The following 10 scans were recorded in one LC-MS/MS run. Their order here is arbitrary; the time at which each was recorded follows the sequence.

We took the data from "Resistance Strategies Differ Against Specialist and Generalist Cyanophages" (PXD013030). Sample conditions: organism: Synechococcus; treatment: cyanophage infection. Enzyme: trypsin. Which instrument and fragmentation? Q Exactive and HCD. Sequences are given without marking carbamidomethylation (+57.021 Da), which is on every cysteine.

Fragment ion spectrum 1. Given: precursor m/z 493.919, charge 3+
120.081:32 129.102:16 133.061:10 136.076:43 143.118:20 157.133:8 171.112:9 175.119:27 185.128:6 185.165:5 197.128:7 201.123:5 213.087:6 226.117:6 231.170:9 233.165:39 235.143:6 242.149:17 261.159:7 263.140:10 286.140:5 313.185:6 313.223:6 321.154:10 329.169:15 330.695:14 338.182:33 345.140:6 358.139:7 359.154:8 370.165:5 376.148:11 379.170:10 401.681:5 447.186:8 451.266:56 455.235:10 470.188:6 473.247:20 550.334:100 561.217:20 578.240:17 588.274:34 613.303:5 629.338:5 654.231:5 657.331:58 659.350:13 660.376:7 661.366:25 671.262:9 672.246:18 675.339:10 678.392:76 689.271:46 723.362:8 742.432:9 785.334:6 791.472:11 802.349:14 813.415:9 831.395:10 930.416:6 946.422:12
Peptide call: DKDSDQLQVIYR, 98%
Fragment ions: 136.076 imm(Y), 175.119 y1, 226.117 b2-H2O, 242.149 internal-QL, 321.154 y2-NH3, 338.182 y2, 345.140 b6++, 359.154 b3, 401.681 b7++, 451.266 y3, 550.334 y4, 561.217 b5, 661.366 y5-NH3, 671.262 b6-H2O, 672.246 b6-NH3, 678.392 y5, 689.271 b6, 785.334 b7-NH3, 791.472 y6, 802.349 b7, 930.416 b8
RT (min): 103.1

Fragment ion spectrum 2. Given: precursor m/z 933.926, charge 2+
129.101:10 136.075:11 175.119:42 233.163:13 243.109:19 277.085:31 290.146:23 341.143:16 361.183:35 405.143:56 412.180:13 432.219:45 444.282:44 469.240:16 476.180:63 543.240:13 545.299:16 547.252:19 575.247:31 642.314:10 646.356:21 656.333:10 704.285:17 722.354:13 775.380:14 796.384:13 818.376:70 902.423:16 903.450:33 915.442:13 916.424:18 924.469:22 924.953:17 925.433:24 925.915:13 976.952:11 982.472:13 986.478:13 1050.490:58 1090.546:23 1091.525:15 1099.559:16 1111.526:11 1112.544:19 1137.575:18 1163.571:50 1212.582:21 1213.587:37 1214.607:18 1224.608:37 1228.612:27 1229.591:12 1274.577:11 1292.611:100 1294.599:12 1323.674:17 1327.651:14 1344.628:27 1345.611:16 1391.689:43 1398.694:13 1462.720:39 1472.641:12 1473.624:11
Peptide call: M(ox)EQAVELM(ox)QETLAADR, 90%
Fragment ions: 175.119 y1, 277.085 b2, 290.146 y2, 341.143 b3-CH4SO, 361.183 y3, 405.143 b3, 412.180 b4-CH4SO, 432.219 y4, 476.180 b4, 545.299 y5, 547.252 a5, 575.247 b5, 646.356 y6, 704.285 b6, 903.450 y8, 1050.490 y9, 1163.571 y10, 1228.612 y11-CH4SO, 1292.611 y11, 1391.689 y12, 1462.720 y13
RT (min): 116.4

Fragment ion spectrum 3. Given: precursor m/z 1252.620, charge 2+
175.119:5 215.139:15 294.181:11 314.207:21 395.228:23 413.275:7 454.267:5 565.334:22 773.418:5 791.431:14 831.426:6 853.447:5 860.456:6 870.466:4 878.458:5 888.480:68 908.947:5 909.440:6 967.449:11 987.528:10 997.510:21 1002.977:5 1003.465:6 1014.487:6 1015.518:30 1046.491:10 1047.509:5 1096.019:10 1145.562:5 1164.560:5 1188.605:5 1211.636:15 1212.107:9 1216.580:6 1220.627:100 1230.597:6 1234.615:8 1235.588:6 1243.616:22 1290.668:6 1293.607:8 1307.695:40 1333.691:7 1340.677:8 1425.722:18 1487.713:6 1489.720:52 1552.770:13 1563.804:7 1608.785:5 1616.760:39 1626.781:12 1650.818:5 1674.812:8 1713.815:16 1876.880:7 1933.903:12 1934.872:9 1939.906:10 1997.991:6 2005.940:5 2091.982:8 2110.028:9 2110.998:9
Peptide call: TLVVSAGYSHPVEM(ox)EPPEGITFK, 99%
Fragment ions: 215.139 b2, 294.181 y2, 314.207 b3, 395.228 y3, 413.275 b4, 565.334 y5, 773.418 b8-H2O, 791.431 b8, 860.456 b9-H2O, 870.466 y8-H2O, 878.458 b9, 888.480 y8, 967.449 y17++, 987.528 a10, 997.510 b10-H2O, 1002.977 y18++, 1014.487 y19-CH4SO++, 1015.518 b10, 1046.491 y19++, 1096.019 y20++, 1145.562 y21++, 1164.560 y10, 1211.636 b12, 1220.627 parent-CH4SO++, 1243.616 parent-H2O++, 1293.607 y11, 1340.677 b13, 1425.722 y13-CH4SO, 1487.713 b14, 1489.720 y13, 1552.770 b15-CH4SO, 1608.785 y14-H2O, 1616.760 b15, 1626.781 y14, 1713.815 b16, 1876.880 y16, 1933.903 y17, 1939.906 b18, 2091.982 y19, 2110.028 b20
RT (min): 147.0

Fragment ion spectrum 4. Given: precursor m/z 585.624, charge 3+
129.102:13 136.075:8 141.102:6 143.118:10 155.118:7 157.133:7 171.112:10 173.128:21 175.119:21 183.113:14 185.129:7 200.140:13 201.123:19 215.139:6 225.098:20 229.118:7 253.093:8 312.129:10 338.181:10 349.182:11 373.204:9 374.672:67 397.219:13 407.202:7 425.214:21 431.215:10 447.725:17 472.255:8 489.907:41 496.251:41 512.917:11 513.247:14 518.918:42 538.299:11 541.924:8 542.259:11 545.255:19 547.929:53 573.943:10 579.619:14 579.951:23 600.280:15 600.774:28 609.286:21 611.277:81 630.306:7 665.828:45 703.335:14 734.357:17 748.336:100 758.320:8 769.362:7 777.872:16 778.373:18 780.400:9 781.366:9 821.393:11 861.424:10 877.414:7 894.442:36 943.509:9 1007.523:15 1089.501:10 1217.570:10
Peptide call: LSSHLQNNIHDFSSR, 99%
Fragment ions: 173.128 a2, 175.119 y1, 183.113 b2-H2O, 201.123 b2, 225.098 internal-SH, 253.093 internal-HD, 312.129 internal-SSH, 338.181 internal-SHL, 349.182 y3, 374.672 y6++, 397.219 a4, 407.202 b4-H2O, 425.214 b4, 431.215 y7++, 447.725 b8++, 489.907 y12+++, 496.251 y4, 513.247 internal-IHDF, 518.918 y13+++, 538.299 b5, 545.255 y9++, 547.929 y14+++, 579.619 parent-H2O+++, 579.951 parent-NH3+++, 600.280 y10-H2O++, 600.774 y10-NH3++, 609.286 y10++, 611.277 y5, 630.306 b11++, 665.828 y11++, 734.357 y12++, 748.336 y6, 769.362 y13-NH3++, 777.872 y13++, 778.373 y13++ isotope, 780.400 b7, 821.393 y14++, 861.424 y7, 877.414 b8-NH3, 894.442 b8, 1007.523 b9, 1089.501 y9, 1217.570 y10
RT (min): 91.1

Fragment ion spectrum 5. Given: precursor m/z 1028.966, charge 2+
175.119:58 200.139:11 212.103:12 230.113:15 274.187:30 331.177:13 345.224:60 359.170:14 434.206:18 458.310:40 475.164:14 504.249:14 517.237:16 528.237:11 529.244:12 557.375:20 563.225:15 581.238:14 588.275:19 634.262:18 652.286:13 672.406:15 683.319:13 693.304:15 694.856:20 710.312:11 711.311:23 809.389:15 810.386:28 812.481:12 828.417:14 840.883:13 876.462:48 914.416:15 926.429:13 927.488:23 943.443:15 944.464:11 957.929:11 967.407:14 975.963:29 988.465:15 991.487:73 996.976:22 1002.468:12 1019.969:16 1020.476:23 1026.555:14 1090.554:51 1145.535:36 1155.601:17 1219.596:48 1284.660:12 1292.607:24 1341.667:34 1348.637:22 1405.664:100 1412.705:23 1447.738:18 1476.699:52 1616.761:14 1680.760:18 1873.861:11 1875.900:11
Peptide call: AASFGM(ox)AGEEVDGM(ox)DVLAVR, 99%
Fragment ions: 175.119 y1, 212.103 b3-H2O, 230.113 b3, 274.187 y2, 345.224 y3, 359.170 b4-H2O, 434.206 b5, 458.310 y4, 517.237 b6-CH4SO, 557.375 y5, 563.225 b6-H2O, 581.238 b6, 588.275 b7-CH4SO, 634.262 b7-H2O, 672.406 y6, 840.883 y16++, 876.462 y8, 914.416 y17++, 927.488 y9-CH4SO, 957.929 y18++, 991.487 y9, 996.976 parent-CH4SO++, 1019.969 parent-H2O++, 1020.476 parent-H2O++ isotope, 1026.555 y10-CH4SO, 1090.554 y10, 1155.601 y11-CH4SO, 1219.596 y11, 1341.667 y13-CH4SO, 1348.637 y12, 1405.664 y13, 1412.705 y14-CH4SO, 1476.699 y14, 1616.761 y16-CH4SO, 1680.760 y16
RT (min): 148.3

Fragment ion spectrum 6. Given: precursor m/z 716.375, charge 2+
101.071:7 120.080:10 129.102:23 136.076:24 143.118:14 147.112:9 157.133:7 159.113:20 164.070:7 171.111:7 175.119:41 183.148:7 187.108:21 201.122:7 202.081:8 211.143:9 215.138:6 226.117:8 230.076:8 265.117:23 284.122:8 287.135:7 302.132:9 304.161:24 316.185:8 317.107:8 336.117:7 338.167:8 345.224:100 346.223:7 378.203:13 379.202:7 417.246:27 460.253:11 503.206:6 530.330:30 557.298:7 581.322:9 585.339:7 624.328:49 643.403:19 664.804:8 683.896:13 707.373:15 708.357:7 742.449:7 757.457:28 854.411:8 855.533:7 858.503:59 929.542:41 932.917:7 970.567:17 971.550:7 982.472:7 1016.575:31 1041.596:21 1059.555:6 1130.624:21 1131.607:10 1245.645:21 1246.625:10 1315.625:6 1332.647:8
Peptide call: VSDNSATNLLIER, 99%
Fragment ions: 159.113 a2, 175.119 y1, 187.108 b2, 202.081 internal-NS, 230.076 internal-DN, 284.122 b3-H2O, 287.135 y2-NH3, 302.132 b3, 304.161 y2, 317.107 internal-SDN, 417.246 y3, 503.206 b5, 530.330 y4, 557.298 y10-NH3++, 707.373 parent-H2O++, 757.457 y6, 858.503 y7, 929.542 y8, 1016.575 y9, 1130.624 y10, 1245.645 y11
RT (min): 121.7

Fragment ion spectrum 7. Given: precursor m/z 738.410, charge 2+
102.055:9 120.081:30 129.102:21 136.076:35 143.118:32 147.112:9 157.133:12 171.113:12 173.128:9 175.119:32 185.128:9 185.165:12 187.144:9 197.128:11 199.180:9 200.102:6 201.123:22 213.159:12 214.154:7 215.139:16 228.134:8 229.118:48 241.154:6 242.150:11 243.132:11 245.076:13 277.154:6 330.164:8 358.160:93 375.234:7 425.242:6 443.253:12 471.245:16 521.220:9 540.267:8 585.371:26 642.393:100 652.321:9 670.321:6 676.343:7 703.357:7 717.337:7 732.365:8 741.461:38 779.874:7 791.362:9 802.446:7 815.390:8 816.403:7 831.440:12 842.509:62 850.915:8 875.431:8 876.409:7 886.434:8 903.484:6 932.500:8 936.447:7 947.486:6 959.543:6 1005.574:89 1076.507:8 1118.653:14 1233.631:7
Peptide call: LDEIYTVGPITVR, 99%
Fragment ions: 102.055 imm(E), 136.076 imm(Y), 175.119 y1, 187.144 internal-IT-CO, 197.128 internal-IT-H2O, 201.123 a2, 215.139 internal-IT, 229.118 b2, 243.132 internal-EI, 245.076 internal-DE, 277.154 internal-IY, 330.164 a3, 358.160 b3, 375.234 y3, 471.245 b4, 521.220 internal-DEIY, 585.371 y5, 642.393 y6, 741.461 y7, 842.509 y8, 1005.574 y9, 1118.653 y10
RT (min): 163.4

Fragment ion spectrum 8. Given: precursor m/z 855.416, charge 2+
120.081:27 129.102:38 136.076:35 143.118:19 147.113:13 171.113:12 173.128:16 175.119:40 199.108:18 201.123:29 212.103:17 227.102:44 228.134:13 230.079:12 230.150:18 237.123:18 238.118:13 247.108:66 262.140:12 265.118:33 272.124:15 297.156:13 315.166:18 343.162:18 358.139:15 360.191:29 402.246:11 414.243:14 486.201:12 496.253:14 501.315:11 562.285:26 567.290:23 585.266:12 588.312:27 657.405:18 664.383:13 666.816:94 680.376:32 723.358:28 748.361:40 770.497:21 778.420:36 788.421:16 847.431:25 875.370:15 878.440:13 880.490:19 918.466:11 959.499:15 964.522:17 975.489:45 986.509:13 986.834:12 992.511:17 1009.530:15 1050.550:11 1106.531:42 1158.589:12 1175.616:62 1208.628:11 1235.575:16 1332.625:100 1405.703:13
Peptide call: YTLPEMGAVWSEQAK, 99%
Fragment ions: 129.102 y1-H2O, 136.076 imm(Y), 143.118 internal-AV-CO, 147.113 y1, 171.113 internal-AV, 199.108 internal-PE-CO, 201.123 y2-NH3, 227.102 internal-PE, 228.134 internal-GAV, 237.123 a2, 247.108 b2-H2O, 265.118 b2, 360.191 b3-H2O, 486.201 internal-PEMGA, 562.285 y5, 585.266 internal-PEMGAV, 666.816 y12++, 723.358 y13++, 748.361 y6, 847.431 y7, 918.466 y8, 975.489 y9, 1106.531 y10, 1235.575 b11, 1332.625 y12
RT (min): 177.6

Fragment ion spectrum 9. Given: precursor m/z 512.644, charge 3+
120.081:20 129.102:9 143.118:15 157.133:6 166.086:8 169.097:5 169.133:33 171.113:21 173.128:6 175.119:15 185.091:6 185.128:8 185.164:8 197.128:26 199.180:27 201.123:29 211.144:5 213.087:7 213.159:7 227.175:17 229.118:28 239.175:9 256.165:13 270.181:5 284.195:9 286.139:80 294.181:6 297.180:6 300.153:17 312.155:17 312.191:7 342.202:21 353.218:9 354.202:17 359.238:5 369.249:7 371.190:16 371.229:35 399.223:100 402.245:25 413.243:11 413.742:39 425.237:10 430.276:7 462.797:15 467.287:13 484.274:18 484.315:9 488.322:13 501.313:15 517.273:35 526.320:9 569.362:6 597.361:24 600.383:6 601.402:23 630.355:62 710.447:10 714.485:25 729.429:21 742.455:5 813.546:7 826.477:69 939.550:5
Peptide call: ILDLAALPVLDVQR, 99%
Fragment ions: 175.119 y1, 199.180 a2, 227.175 b2, 256.165 internal-LAA, 300.153 internal-DLA, 342.202 b3, 353.218 internal-AALP, 369.249 internal-LAAL, 371.190 internal-DLAA, 402.245 y3, 413.742 y7++, 425.237 internal-PVLD, 517.273 y4, 526.320 b5, 569.362 a6, 597.361 b6, 630.355 y5, 710.447 b7, 729.429 y6, 826.477 y7
RT (min): 218.4

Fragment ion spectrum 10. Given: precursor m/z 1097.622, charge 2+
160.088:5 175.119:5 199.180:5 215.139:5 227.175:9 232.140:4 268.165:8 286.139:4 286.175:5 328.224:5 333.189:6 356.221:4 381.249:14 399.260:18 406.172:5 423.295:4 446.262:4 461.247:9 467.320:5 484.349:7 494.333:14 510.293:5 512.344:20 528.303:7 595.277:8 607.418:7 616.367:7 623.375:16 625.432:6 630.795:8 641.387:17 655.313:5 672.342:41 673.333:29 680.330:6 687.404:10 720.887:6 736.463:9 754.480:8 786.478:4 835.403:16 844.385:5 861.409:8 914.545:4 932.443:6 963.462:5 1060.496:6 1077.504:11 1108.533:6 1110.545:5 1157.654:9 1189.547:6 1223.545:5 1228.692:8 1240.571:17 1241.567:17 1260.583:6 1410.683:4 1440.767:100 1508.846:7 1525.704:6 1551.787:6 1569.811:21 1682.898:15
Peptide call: ILATLLEPDAGSVQVAGIDALK, 99%
Fragment ions: 199.180 a2, 215.139 internal-TL, 227.175 b2, 268.165 internal-LAT-H2O, 286.139 internal-GID, 286.175 internal-LAT, 328.224 internal-TLL, 356.221 internal-LLE, 381.249 b4-H2O, 399.260 b4, 446.262 y4, 484.349 a5, 494.333 b5-H2O, 512.344 b5, 607.418 b6-H2O, 616.367 y6, 625.432 b6, 687.404 y7, 720.887 y15++, 736.463 b7-H2O, 754.480 b7, 786.478 y8, 1157.654 y12, 1228.692 y13, 1440.767 y15, 1551.787 y16-H2O, 1569.811 y16, 1682.898 y17
RT (min): 205.5